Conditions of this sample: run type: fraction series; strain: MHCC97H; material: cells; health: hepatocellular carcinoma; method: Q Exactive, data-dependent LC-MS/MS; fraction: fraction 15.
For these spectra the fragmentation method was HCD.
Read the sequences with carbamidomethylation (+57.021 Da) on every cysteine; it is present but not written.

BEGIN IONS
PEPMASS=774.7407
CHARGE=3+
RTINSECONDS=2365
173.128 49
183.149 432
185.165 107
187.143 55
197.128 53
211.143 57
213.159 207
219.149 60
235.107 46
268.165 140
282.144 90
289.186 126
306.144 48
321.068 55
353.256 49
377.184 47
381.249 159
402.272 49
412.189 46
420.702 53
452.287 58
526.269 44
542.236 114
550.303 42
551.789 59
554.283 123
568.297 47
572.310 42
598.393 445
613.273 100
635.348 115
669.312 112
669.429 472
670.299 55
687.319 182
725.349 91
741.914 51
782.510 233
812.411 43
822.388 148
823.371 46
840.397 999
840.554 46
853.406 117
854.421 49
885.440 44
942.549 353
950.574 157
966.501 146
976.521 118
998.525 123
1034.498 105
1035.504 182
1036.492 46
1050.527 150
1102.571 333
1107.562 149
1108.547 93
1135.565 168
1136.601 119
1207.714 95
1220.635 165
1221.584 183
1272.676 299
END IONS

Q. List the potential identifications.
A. {"EFHQAGK(ac)PIGLCCIAPVLAAK": 0.99}

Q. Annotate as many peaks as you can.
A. 289.19 y3, 402.27 y4, 598.39 y6, 669.43 y7, 782.51 y8, 942.55 y9, 1102.57 y10, 551.79 y10 2+, 1272.68 y12, 741.91 y14 2+, 542.24 b4, 613.27 b5, 670.30 b6, 840.40 b7, 420.70 b7 2+, 1050.53 b9, 1107.56 b10, 554.28 b10 2+, 1220.64 b11, 822.39 b7-H2O, 823.37 b7-NH3, 412.19 b7-NH3 2+, 183.15 int PI-CO, 185.17 int VL-CO, 197.13 int PV, 211.14 int PI, 213.16 int VL, 268.17 int K(ac)P, 321.07 int CC, 381.25 int K(ac)PI, 452.29 int PVLAA

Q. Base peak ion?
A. At m/z 840.397 the ion is b7, which denotes the first 7 residues (EFHQAGK), charge 1+.

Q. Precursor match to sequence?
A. The deviation from the calculated m/z of 774.7414 is -0.9 ppm.

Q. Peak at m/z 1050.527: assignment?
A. The peak at m/z 1050.527 comes from b9, that is, the first 9 residues (EFHQAGKPI), charge 1+.